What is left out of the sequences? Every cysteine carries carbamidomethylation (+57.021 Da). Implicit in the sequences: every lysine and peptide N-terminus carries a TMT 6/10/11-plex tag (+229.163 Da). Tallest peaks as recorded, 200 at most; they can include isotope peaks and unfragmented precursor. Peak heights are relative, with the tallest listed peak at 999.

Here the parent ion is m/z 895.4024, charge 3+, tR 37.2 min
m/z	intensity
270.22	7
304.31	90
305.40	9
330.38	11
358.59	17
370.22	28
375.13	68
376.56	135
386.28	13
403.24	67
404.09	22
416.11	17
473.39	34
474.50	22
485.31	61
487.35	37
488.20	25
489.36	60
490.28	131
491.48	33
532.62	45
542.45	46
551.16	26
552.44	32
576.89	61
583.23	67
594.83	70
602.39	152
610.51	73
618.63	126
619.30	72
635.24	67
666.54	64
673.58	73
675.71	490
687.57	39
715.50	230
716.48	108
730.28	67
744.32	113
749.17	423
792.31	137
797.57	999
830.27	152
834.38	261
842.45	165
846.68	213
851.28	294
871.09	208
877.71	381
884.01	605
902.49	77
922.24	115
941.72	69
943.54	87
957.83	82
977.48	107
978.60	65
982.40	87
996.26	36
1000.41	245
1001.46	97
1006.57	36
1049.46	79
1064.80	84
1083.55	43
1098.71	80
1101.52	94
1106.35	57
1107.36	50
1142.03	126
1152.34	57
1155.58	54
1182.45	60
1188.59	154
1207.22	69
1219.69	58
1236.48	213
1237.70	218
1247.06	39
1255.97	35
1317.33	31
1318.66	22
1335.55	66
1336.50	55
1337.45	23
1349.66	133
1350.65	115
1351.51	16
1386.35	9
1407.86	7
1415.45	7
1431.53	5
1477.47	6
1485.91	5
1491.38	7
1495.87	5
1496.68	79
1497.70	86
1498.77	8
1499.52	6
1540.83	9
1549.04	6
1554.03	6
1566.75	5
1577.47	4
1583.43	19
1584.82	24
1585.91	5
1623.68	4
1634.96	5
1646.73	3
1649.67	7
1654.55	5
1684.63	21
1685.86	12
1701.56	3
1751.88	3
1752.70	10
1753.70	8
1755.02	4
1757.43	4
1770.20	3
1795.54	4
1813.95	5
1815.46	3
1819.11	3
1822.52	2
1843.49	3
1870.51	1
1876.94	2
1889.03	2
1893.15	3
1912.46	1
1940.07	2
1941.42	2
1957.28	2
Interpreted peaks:
- y2, 304.31
- y3, 403.24
- y4, 490.28
- y5, 618.63
- y7, 842.45
- y8, 943.54
- y9, 1000.41
- y10, 1101.52
- y11, 1188.59
- y11²⁺, 594.83
- y12, 1335.55
- b3, 487.35
- b4, 602.39
- b5, 715.50
- b7, 977.48
- b8, 1064.80
- b10, 1236.48
- b11, 1349.66
- b11²⁺, 675.71
- b12, 1496.68
- b12²⁺, 749.17
- b13²⁺, 792.31
- b16²⁺, 922.24
- y4-NH3, 473.39
- y7-H3PO4, 744.32
- y9-H3PO4, 902.49
- y9-H2O, 982.40
- y10-H2O, 1083.55
- y12-H3PO4, 1237.70
- y12-NH3, 1318.66
- b11-H2O²⁺, 666.54
- b17-H2O²⁺, 941.72
- y3 M+1, 404.09
- y4 M+1, 491.48
- b5 M+1, 716.48
- b7 M+1, 978.60
- y9 M+1, 1001.46
- y12 M+1, 1336.50
- b11 M+1, 1350.65
- b12 M+1, 1497.70
Best candidate: GEADLFDSGDIFSTGTGS(+79.97)QSVER
Chance of being right: 80%
Could also be: GEADLFDSGDIFSTGTGSQS(+79.97)VER (prob. 15%)

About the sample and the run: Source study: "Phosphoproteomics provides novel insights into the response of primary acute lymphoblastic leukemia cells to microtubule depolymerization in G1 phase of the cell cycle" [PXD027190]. The material is from Homo sapiens. Experimental condition: strain: ALL-5 primary acute lymphoblastic leukemia cells; material: cells (G1 phase, elutriated); health: acute lymphoblastic leukemia; medium: Iscove's Modified Dulbecco's Medium with supplements; extract: phosphopeptide enriched (TiO2 and Fe-NTA). Protease: trypsin. Spectrometer: Orbitrap Fusion Lumos. Expect fragment mass errors of up to 0.5 m/z.